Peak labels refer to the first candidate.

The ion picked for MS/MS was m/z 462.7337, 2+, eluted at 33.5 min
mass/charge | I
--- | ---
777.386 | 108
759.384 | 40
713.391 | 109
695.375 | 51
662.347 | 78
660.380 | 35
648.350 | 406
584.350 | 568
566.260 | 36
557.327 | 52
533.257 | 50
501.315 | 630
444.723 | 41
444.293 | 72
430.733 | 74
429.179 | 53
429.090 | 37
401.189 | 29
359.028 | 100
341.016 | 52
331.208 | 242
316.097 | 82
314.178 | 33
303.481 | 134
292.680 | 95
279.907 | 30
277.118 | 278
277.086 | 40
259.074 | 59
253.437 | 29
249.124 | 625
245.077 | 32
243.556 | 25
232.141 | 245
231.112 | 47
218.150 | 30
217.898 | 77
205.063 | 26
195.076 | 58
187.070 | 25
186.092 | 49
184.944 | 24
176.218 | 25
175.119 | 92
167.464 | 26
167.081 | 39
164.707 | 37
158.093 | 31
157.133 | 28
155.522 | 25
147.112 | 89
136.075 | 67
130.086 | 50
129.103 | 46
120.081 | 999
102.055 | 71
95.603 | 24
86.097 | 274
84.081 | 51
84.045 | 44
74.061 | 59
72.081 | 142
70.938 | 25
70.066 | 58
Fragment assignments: {"72.081": "Imm-V", "84.045": "Imm-E-H2O", "86.097": "Imm-L/I", "102.055": "Imm-E", "120.081": "Imm-F", "158.093": "y1-NH3", "175.119": "y1", "205.063": "M[Oxidation]G internal", "232.141": "y2", "249.124": "a2", "259.074": "EM[Oxidation]-H2O internal", "277.086": "EM[Oxidation] internal", "277.118": "b2", "331.208": "y3", "430.733": "prec-CH4SO^2+", "444.293": "y4", "501.315": "y5", "584.350": "y6-CH4SO", "648.350": "y6", "713.391": "y7-CH4SO", "759.384": "y7-H2O", "777.386": "y7"}
ID: FEM[Oxidation]GLVGR 0.99
Mods: oxidation on M3; Calculated monoisotopic mass: 923.4535 Da; Mass error: -0.7 ppm; Matched intensity: 72%; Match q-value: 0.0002; Protein's organism: Drosophila melanogaster; Residues whose order the peaks leave open: none

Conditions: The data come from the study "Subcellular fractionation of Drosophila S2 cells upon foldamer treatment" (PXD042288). Origin (species): Drosophila melanogaster. The sample: material: cultured cells; medium: Schneider's Drosophila medium; time: 48 h. Proteolytic enzyme: trypsin. Instrument used: Q Exactive HF. Fragmentation used: HCD.